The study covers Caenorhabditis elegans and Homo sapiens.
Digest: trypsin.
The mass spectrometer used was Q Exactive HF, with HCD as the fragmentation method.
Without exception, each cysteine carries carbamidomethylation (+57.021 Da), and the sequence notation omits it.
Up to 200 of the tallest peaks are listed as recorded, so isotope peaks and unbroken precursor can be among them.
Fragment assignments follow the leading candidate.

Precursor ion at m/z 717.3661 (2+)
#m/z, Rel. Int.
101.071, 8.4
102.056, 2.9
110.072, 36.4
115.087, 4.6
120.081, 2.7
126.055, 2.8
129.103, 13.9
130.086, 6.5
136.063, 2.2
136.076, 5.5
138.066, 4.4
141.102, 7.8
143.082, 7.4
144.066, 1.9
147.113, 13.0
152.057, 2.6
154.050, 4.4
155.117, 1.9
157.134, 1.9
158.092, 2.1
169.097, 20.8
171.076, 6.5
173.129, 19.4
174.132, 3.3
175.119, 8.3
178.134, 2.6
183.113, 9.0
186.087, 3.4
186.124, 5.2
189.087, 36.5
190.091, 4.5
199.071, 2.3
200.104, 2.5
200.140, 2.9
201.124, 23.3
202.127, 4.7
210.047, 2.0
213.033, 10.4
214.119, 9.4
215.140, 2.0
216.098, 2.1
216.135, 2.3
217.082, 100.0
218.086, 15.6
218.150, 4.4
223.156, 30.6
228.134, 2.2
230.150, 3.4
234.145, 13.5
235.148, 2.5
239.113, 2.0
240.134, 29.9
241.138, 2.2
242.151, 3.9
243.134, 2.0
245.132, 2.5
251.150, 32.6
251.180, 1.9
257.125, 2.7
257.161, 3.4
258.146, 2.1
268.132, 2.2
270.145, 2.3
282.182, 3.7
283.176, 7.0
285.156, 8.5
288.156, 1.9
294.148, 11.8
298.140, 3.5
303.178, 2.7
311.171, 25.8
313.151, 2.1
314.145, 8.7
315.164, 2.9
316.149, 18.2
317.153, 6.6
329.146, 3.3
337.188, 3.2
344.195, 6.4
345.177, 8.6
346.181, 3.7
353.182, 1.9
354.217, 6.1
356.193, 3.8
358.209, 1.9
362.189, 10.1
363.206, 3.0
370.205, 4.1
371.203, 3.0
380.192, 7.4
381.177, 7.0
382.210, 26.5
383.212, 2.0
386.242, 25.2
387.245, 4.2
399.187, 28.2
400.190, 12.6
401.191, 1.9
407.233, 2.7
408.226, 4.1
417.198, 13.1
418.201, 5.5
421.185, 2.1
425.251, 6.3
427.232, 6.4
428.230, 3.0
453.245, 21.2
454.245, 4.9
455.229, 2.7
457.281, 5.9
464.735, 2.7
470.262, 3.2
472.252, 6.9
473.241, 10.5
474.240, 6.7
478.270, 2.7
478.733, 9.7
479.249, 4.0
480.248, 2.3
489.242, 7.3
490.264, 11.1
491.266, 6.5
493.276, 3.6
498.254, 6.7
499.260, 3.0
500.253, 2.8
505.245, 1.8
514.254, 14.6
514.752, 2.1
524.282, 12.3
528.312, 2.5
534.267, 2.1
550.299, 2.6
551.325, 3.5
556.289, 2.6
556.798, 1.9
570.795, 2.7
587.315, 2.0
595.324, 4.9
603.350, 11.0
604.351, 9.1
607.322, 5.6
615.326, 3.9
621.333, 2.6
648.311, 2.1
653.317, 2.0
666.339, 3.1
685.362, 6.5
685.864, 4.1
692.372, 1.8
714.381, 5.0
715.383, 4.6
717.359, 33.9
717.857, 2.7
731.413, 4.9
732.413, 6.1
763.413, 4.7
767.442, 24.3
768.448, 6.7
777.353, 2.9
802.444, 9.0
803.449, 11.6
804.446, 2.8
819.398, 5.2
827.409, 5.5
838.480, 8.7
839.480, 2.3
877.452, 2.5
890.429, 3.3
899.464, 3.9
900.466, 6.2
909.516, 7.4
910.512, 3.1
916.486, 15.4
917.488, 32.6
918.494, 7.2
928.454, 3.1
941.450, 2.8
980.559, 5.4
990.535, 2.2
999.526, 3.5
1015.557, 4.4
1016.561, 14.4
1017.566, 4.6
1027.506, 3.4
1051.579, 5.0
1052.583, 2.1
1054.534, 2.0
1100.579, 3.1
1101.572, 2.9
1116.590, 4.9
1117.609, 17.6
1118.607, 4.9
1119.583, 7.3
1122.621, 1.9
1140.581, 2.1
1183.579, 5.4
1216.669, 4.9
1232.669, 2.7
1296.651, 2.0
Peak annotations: 147.113 = y1 +K, 294.148 = y2 +M(ox), 407.233 = y3 +I, 478.270 = y4 +A, 615.326 = y5 +H, 827.409 = y7 +PD, 941.450 = y8 +N, 1054.534 = y9 +I, 1183.579 = y10 +E, 1296.651 = y11 +L, 251.150 = b2 +HL, 380.192 = b3 +E, 493.276 = b4 +I, 607.322 = b5 +N, 819.398 = b7 +PD, 478.733 = b8++ +H, 1027.506 = b9 +A, 514.254 = b9++, 1140.581 = b10 +I, 570.795 = b10++, 129.103 = y1-H2O, 130.086 = y1-NH3, 230.150 = y2-CH4SO, 763.413 = y7-CH4SO, 877.452 = y8-CH4SO, 990.535 = y9-CH4SO, 1119.583 = y10-CH4SO, 1232.669 = y11-CH4SO, 505.245 = b9-H2O++, 223.156 = a2, 685.362 = parent-CH4SO++, 102.056 = imm. E, 110.072 = imm. H, 514.752 = b9++ M+1, 685.864 = parent-CH4SO++ M+1
First choice: HLEINPDHAIM(ox)K
ID confidence: confident, 99%
Mods: oxidation on M11
Theoretical neutral mass: 1432.7133 Da
Precursor mass error: +3.0 ppm
Bond coverage: 10 of 11
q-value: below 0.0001
Source protein: Heat shock protein 90 (hsp-90, Q18688)
Residues: 603-614
Organism: Caenorhabditis elegans
Stretches of unproven order: P6-D7
Apparently also in the isolation window: SEVTVNAQLQQSK [z=2] - 217.082 = b2, 234.145 = y2, 316.149 = b3, 417.198 = b4, 490.264 = y4, 603.350 = y5, 802.444 = y7, 916.486 = y8, 1015.557 = y9